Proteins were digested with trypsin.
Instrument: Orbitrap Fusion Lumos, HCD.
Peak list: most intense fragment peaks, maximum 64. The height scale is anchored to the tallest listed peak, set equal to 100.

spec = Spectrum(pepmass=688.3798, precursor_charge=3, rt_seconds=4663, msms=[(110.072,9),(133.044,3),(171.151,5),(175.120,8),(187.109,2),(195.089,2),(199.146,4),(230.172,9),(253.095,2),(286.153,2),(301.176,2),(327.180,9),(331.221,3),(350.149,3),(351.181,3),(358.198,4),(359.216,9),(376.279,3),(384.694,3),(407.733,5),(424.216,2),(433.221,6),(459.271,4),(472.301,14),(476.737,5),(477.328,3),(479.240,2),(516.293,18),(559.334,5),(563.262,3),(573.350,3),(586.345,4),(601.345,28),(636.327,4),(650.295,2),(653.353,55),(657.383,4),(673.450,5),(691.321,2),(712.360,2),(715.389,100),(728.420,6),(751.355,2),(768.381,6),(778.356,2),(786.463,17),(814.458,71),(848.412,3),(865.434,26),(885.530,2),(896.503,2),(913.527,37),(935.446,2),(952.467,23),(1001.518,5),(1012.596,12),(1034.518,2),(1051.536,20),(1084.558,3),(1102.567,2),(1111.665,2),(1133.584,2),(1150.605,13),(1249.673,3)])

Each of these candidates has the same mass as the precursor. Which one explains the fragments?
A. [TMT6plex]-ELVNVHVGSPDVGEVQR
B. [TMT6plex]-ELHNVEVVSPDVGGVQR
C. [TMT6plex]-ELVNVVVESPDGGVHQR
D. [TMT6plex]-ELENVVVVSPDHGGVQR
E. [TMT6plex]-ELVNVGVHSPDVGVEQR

D
b and y ions matched in the spectrum: 3 for A, 5 for B, 12 for C, 22 for D and 3 for E.

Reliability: 99%
Interpreted peaks: {"y1": 175.12, "y4": 459.27, "y5": 516.29, "y6": 653.35, "y6(2+)": 327.18, "y7": 768.38, "y7(2+)": 384.69, "y8": 865.43, "y8(2+)": 433.22, "y9": 952.47, "y9(2+)": 476.74, "y10": 1051.54, "y11": 1150.61, "y12": 1249.67, "b1": 359.22, "b2": 472.30, "b3": 601.35, "b4": 715.39, "b5": 814.46, "b6": 913.53, "b7": 1012.60, "b8": 1111.67, "y2-17": 286.15, "y6-17": 636.33, "y7-17": 751.36, "y8-17": 848.41, "y8-18(2+)": 424.22, "y9-17": 935.45, "y10-17": 1034.52, "y11-17": 1133.58, "b6-17": 896.50, "a1": 331.22, "a3": 573.35, "a5": 786.46, "a6": 885.53, "VV-28 internal": 171.15, "VS internal": 187.11, "HG internal": 195.09, "VV internal": 199.15, "DH internal": 253.10, "PDH internal": 350.15, "HGGV internal": 351.18, "PDHGGV internal": 563.26, "imm. H": 110.07, "tag ion": 230.17}